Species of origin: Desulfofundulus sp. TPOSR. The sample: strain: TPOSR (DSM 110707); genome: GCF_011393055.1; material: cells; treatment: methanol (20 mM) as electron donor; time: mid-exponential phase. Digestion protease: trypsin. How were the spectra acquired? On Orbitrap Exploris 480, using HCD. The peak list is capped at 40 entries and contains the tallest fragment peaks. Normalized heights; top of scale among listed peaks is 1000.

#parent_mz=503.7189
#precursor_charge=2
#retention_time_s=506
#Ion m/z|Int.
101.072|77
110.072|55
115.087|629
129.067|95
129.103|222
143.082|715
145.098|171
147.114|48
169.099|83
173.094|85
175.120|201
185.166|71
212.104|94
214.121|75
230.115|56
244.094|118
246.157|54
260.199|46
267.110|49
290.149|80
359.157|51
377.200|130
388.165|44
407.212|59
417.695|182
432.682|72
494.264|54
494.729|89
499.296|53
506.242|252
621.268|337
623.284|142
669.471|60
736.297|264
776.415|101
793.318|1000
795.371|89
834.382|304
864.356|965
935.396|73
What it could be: {"AAAGDDEMAR": 0.99}
Modified residues: none | Elemental formula: C38H63N13O17S | Monoisotopic mass: 1005.4186 Da | Mass error: +4.7 ppm | Matched intensity: 69% | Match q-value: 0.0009 | Measured neutral mass: 1005.423 Da | Peptide ends: one end was not made by the enzyme | Residues whose order the peaks leave open: none
Peak assignments:
ion	m/z
y(7)	793.318
y(8)	864.356
b(2)	143.082
a(2)	115.087
y(5)	621.268
y(6)	736.297
y(4)	506.242
y(1)	175.120
y(3)	377.200
internal AGD	244.094
internal AG	129.067
internal AG-CO	101.072
b(3)	214.121
y(9)	935.396
y(8) 2+	432.682
y(2)	246.157